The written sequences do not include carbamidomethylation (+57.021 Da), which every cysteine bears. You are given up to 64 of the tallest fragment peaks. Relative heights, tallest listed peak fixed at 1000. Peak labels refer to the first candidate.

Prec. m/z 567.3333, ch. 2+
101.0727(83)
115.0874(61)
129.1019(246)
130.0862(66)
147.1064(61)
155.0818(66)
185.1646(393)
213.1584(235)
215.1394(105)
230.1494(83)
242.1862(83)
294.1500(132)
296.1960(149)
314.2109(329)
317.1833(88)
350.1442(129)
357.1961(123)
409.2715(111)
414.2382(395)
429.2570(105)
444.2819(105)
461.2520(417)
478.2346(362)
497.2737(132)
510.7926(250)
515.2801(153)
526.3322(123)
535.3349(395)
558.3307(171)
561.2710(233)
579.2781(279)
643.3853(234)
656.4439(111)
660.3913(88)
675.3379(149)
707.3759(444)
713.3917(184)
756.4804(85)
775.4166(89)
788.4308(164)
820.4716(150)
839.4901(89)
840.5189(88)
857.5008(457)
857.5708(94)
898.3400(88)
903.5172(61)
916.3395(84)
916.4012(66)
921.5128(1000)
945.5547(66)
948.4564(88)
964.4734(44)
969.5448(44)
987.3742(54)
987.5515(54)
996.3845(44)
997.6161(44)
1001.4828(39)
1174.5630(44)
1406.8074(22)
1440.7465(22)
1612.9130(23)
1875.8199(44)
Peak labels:
y1-H2O	129.1019
y1-NH3	130.0862
a2	185.1646
b2	213.1584
TL internal	215.1394
y2-CH4SO	230.1494
LK internal	242.1862
y2	294.1500
b3-H2O	296.1960
b3	314.2109
y3-CH4SO	317.1833
y4-CH4SO	414.2382
y8-CH4SO++	429.2570
TLKT internal	444.2819
y8++	461.2520
y4	478.2346
y9++	510.7926
y5-CH4SO	515.2801
parent-CH4SO++	535.3349
parent-H2O++	558.3307
y5-H2O	561.2710
y5	579.2781
b6	656.4439
y6	707.3759
y7	820.4716
b8	840.5189
y8	921.5128
b9-H2O	969.5448
b9	987.5515
Leading candidate: IVTLKTPSM(+15.99)K
Certainty: firm, 99%
Mods: oxidation on M9 | Monoisotopic mass: 1132.6526 Da | Precursor neutral mass: 1132.652 Da

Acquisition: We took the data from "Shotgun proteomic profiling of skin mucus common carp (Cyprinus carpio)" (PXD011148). Species sampled: Cyprinus carpio. Protease for the digest: trypsin. MS used: TripleTOF 5600.